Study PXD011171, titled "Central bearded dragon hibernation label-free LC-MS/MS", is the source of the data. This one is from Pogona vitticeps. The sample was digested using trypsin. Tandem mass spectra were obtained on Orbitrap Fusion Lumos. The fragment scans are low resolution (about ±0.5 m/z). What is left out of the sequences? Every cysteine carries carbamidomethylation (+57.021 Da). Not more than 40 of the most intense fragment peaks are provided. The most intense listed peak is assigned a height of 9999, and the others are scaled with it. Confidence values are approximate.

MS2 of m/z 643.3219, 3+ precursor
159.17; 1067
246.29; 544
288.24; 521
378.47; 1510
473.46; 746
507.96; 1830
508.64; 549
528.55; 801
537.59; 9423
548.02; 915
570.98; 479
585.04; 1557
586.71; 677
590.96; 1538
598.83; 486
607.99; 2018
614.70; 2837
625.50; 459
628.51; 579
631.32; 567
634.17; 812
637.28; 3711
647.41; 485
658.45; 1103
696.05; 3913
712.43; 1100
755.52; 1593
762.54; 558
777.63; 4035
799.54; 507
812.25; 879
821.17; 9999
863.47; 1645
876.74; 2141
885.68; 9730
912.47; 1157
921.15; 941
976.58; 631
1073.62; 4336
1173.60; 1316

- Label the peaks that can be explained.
  246.29 y2
658.45 y6
755.52 y7
378.47 y7²⁺
570.98 y10²⁺
696.05 y12²⁺
821.17 y14²⁺
548.02 y14³⁺
885.68 y15²⁺
590.96 y15³⁺
921.15 y16²⁺
159.17 b2
288.24 b3
1173.60 b10
812.25 y14-H2O²⁺
876.74 y15-H2O²⁺
614.70 y11²⁺ or y16³⁺
777.63 y13²⁺ or b14²⁺
637.28 parent-H2O³⁺

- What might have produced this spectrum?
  {"SAESYYSTRKPPVSEAR": "99%"}

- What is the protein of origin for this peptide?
  Centrosomal protein of 170 kDa protein B isoform X1 (CEP170B, A0ABM5FBR9), residues 1260 to 1276.

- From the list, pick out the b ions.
  b2, b3 and b10.

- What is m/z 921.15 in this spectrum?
  The ion y16²⁺ gives the peak at m/z 921.15; it corresponds to the last 16 residues (AESYYSTRKPPVSEAR), charge 2+.

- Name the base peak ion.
  At m/z 821.17 the ion is y14²⁺, which denotes the last 14 residues (SYYSTRKPPVSEAR), charge 2+.